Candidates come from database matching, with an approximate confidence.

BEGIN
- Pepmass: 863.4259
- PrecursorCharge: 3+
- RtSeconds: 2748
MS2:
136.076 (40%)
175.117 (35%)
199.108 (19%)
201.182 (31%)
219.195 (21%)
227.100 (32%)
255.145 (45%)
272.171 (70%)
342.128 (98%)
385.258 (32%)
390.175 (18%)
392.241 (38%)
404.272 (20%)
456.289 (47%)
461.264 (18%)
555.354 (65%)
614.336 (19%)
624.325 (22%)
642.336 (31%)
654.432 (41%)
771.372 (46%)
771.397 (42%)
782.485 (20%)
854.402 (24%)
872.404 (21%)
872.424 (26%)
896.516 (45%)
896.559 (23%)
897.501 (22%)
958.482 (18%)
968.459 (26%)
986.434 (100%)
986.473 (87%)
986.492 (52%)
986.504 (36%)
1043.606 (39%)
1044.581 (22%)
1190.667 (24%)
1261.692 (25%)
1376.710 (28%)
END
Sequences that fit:
1. [iTRAQ8plex]-SSYETNPEDAFFNQVVALPR | firm, 99%
Observed mass: 2587.256 Da
Matched peaks: {"136.076": "imm. Y", "175.117": "y1", "199.108": "PE-28 internal", "227.100": "PE internal", "255.145": "y2-17", "272.171": "y2", "342.128": "PED internal", "385.258": "y3", "390.175": "FNQ internal", "392.241": "b1", "456.289": "y4", "461.264": "b2-18", "555.354": "y5", "614.336": "a3", "624.325": "b3-18", "642.336": "b3", "654.432": "y6", "771.372": "b4", "782.485": "y7", "854.402": "b5-18", "872.424": "b5", "896.516": "y8", "968.459": "b6-18", "986.473": "b6", "1043.606": "y9", "1190.667": "y10", "1261.692": "y11", "1376.710": "y12"}

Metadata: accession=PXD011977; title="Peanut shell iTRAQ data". Sample source (organism): Arachis hypogaea. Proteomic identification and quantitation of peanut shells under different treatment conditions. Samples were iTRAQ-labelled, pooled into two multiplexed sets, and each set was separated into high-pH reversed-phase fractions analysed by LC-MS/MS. Sample conditions: run type: fraction series; material: shell; extract: high-pH reversed-phase peptide fraction; itraq channels: mixed treatment conditions. Digestion of the proteins employed trypsin. Run on TripleTOF 5600.